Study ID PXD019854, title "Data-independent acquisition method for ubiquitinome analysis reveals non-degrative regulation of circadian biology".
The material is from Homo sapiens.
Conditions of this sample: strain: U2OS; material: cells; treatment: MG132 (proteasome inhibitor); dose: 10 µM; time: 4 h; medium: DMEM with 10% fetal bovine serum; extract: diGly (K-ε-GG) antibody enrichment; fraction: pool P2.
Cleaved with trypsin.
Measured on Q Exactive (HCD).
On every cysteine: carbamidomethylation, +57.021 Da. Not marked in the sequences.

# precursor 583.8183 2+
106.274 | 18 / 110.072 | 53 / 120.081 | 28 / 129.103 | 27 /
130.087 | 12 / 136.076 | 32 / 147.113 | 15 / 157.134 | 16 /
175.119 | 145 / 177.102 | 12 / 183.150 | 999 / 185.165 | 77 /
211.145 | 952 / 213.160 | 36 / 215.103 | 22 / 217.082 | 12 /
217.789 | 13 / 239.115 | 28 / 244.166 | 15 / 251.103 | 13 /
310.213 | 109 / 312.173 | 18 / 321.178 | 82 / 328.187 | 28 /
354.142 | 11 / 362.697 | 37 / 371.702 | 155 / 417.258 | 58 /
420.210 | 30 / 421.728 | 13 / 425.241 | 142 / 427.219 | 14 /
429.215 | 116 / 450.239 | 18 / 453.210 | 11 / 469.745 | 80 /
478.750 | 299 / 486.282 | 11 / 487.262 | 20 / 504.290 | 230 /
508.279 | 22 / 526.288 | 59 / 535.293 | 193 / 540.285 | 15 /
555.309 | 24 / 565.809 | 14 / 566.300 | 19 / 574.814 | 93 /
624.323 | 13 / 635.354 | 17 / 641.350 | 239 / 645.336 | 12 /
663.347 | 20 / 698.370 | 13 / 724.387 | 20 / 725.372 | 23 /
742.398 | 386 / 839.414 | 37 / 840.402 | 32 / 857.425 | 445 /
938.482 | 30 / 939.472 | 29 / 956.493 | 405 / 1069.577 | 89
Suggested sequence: PLVDTHSK[GG]R
Match confidence: confident
Modifications: a diglycine remnant of ubiquitin on K8; Chemical formula: C49H83N17O16; Error: +1.4 ppm; Backbone bonds with an ion: 8 of 8; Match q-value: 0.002; From protein: Vimentin (VIM, P08670); Position in protein: 432-440; Taxon: Homo sapiens; Cleavage: one end was not made by the enzyme; Order not shown by the fragments: none
Annotated peaks: 183.15 (a2) | 211.15 (b2) | 857.43 (y6) | 956.49 (y7) | 742.40 (y5) | 478.75 (y7^2) | 641.35 (y4) | 504.29 (y3) | 535.29 (y8^2) | 371.70 (y5^2) | 175.12 (y1) | 425.24 (b4) | 429.22 (y6^2) | 310.21 (b3) | 574.81 (precursor-18^2) | 1069.58 (y8) | 321.18 (y4^2) | 469.75 (y7-18^2) | 185.17 (int. LV-28) | 526.29 (b5) | 417.26 (y2) | 110.07 (H immonium) | 839.41 (y6-18) | 362.70 (y5-18^2) | 213.16 (int. LV) | 840.40 (y6-17) | 938.48 (y7-18) | 420.21 (y6-18^2) | 939.47 (y7-17) | 239.12 (int. TH) | 328.19 (int. LVD) | 725.37 (y5-17) | 508.28 (b5-18) | 215.10 (int. VD) | 724.39 (y5-18) | 663.35 (b6) | 487.26 (y3-17) | 312.17 (y4-18^2) | 635.35 (a6) | 624.32 (y4-17) | 217.08 (int. DT) | 645.34 (b6-18) | 486.28 (y3-18) | 453.21 (int. VDTH) | 354.14 (int. DTH)